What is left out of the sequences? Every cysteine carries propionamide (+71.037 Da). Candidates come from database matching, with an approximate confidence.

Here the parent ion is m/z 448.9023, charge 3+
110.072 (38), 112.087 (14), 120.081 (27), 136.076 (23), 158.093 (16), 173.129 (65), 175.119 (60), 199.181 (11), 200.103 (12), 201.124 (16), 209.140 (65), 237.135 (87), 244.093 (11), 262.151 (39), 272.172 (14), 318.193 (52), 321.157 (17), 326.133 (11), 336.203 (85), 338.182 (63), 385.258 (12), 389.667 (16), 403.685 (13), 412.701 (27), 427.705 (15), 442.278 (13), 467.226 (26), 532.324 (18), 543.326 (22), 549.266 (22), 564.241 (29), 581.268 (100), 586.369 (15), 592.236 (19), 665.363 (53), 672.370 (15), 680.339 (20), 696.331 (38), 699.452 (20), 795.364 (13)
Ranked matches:
1. HVVITDVNEYR (99%)
PTMs: none
Elemental formula: C59H93N17O19
Mass error: +1.3 ppm
Explained intensity: 64%
Measured neutral mass: 1343.685 Da
Labelled peaks: 175.119 y1, 338.182 y2, 467.226 y3, 581.268 y4, 680.339 y5, 795.364 y6, 237.135 b2, 336.203 b3, 665.363 b6, 158.093 y1-NH3, 321.157 y2-NH3, 564.241 y4-NH3, 318.193 b3-H2O, 532.324 b5-H2O, 209.140 a2, 244.093 int(NE), 110.072 Imm-H, 112.087 Imm-R-NH3, 136.076 Imm-Y

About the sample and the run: Protein cleavage by trypsin. Data acquired on Q Exactive.